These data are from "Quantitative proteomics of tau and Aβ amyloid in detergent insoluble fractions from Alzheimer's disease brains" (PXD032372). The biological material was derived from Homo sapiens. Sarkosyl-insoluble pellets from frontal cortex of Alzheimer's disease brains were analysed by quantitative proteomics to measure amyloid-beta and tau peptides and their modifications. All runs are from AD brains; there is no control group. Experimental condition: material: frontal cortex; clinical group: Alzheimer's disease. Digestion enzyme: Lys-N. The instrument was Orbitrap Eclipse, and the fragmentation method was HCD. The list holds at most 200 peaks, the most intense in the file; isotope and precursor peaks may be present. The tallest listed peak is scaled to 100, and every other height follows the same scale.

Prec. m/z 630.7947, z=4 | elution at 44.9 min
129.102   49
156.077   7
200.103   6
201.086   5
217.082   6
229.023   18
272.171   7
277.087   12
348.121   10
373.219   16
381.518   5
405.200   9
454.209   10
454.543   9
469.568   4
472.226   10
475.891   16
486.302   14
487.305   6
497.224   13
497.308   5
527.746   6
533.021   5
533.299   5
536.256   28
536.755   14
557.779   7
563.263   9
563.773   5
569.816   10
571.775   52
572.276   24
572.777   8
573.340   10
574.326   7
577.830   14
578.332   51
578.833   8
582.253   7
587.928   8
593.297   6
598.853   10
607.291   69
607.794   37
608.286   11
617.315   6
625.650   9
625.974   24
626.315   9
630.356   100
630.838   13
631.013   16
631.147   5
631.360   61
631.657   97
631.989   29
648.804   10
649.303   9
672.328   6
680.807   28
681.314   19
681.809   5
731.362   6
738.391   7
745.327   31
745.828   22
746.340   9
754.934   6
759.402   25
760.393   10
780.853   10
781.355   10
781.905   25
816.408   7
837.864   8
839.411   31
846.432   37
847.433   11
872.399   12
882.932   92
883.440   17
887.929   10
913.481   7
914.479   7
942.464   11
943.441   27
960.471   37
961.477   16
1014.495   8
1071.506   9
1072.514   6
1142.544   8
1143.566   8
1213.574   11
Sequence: KEEREAEAQAAM[Oxidation]EANSEGSLTRP - 99%
Modified residues: oxidation on M12
Elemental formula: C100H166N32O42S
Calculated monoisotopic mass: 2519.1558 Da
Precursor error: -2.4 ppm
Share of listed intensity explained: 46%
Backbone bonds with an ion: 15 of 22
From protein: Complexin-1 (CPLX1, O14810)
Annotation:
* 607.29 = b11++
* 571.78 = b10++
* 960.47 = y9+
* 846.43 = y8+
* 607.79 = b11++ isotope
* 745.33 = b13++
* 536.26 = b9++
* 680.81 = b12++
* 943.44 = b8+
* 759.40 = y7+
* 572.28 = b10++ isotope
* 745.83 = b13++ isotope
* 681.31 = b12++ isotope
* 373.22 = y3+
* 961.48 = y9+ isotope
* 486.30 = y4+
* 536.76 = b9++ isotope
* 497.22 = b13+++
* 277.09 = int(M[Oxidation]E)
* 872.40 = b7+
* 942.46 = y9-H2O+
* 1213.57 = b11+
* 847.43 = y8+ isotope
* 472.23 = b8++
* 780.85 = b14++
* 454.21 = b12+++
* 781.36 = b14++ isotope
* 573.34 = y5+
* 348.12 = int(AM[Oxidation]E)
* 1071.51 = b9+
* 405.20 = b11+++
* 563.26 = b10-NH3++
* 454.54 = b12+++ isotope
* 837.86 = b15++
* 587.93 = b16+++
* 572.78 = b10++ 2nd isotope
* 1142.54 = b10+
* 1014.50 = y10-NH3+
* 272.17 = y2+
* 527.75 = b9-NH3++
* 217.08 = int(SE)
* 1072.51 = b9+ isotope
* 200.10 = int(AQ)
* 672.33 = b5+
* 487.31 = y4+ isotope
* 381.52 = b10+++
* 201.09 = int(EA)